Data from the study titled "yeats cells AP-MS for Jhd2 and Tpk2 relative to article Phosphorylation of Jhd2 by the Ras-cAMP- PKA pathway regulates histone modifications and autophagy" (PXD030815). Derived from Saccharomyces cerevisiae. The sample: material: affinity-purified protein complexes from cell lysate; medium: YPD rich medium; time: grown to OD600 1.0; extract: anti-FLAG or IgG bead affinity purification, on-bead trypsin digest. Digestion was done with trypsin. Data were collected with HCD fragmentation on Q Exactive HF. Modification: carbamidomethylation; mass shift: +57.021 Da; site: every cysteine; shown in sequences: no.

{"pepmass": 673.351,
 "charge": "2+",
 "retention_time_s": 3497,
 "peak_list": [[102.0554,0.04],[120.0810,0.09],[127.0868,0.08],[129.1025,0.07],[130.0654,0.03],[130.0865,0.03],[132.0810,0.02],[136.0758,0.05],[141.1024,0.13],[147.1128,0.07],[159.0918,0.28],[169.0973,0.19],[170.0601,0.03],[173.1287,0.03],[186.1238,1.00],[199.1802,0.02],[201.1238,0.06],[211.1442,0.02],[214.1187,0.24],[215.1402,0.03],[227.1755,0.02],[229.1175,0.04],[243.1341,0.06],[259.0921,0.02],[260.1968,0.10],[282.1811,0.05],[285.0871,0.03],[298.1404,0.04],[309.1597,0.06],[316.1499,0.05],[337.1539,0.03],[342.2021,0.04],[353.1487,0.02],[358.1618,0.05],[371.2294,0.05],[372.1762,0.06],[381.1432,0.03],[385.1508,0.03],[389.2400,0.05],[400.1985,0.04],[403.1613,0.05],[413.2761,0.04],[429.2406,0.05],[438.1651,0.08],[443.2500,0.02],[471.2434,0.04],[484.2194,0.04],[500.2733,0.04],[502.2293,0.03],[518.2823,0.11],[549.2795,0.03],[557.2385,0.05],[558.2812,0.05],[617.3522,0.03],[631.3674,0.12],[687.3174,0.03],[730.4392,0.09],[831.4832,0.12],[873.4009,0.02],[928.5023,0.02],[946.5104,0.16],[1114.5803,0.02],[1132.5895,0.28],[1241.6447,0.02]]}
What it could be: {"NVWDTVIEELK": "very high"}
Modifications: none
Bond coverage: 9 of 10
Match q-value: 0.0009
Source protein: Suppressor of yeast profilin deletion (SYP1, P25623)
Neutral mass: 1344.687 Da
Peak assignments:
102.06 → immonium E
129.10 → y1-H2O
130.09 → y1-NH3
147.11 → y1
159.09 → immonium W
173.13 → int(TV-CO)
186.12 → a2
201.12 → int(TV)
214.12 → b2
215.14 → int(IE-CO)
243.13 → int(IE)
259.09 → int(EE)
260.20 → y2
298.14 → int(DTV-H2O)
316.15 → int(DTV)
342.20 → int(VIE)
371.23 → y3-H2O
372.18 → int(IEE)
385.15 → int(WDT-H2O)
389.24 → y3
400.20 → b3
403.16 → int(WDT)
443.25 → int(TVIE)
471.24 → int(VIEE)
500.27 → y4-H2O
502.23 → int(VWDT)
518.28 → y4
558.28 → y9-NH3^2
631.37 → y5
730.44 → y6
831.48 → y7
928.50 → y8-H2O
946.51 → y8
1114.58 → y9-H2O
1132.59 → y9